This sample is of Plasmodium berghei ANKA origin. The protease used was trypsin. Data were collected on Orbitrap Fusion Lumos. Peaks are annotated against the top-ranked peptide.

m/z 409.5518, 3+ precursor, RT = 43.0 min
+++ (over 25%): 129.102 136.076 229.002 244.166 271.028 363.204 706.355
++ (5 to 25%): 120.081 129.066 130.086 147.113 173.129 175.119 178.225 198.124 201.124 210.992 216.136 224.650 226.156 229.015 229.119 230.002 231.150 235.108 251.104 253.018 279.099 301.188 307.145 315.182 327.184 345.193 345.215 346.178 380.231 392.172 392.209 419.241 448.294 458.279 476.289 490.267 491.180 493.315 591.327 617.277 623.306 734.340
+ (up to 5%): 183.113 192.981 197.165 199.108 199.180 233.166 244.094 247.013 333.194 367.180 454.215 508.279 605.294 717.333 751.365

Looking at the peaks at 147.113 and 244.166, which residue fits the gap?
The gap is 97.053, which matches proline (P), residue mass 97.053.

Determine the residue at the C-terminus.
Lysine, written K.

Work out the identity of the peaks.
147.113 (y(1)) | 244.166 (y(2)) | 345.215 (y(3)) | 508.279 (y(4)) | 623.306 (y(5)) | 751.365 (y(6)) | 216.136 (b(2)) | 363.204 (b(3)) | 476.289 (b(4)) | 129.102 (y(1)-H2O) | 130.086 (y(1)-NH3) | 226.156 (y(2)-H2O) | 490.267 (y(4)-H2O) | 605.294 (y(5)-H2O) | 734.340 (y(6)-NH3) | 367.180 (y(6)-H2O(2+)) | 198.124 (b(2)-H2O) | 199.108 (b(2)-NH3) | 345.193 (b(3)-H2O) | 346.178 (b(3)-NH3) | 458.279 (b(4)-H2O) | 448.294 (a(4)) | 235.108 (int SF) | 244.094 (int QD) | 251.104 (int DY-CO) | 279.099 (int DY) | 120.081 (Imm-F) | 136.076 (Imm-Y)

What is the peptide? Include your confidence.
KSFIQDYTPK [near certain]

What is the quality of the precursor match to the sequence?
The calculated m/z is 409.5520, so the error is -0.6 ppm.

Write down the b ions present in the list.
b2, b3 and b4.

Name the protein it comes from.
glutamate synthase (NADH) (PBANKA_1009500, A0A509AMP0), residues 830 to 839.

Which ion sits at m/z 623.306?
m/z 623.306, ion y(5), the last 5 residues (DYTPK), charge 1+.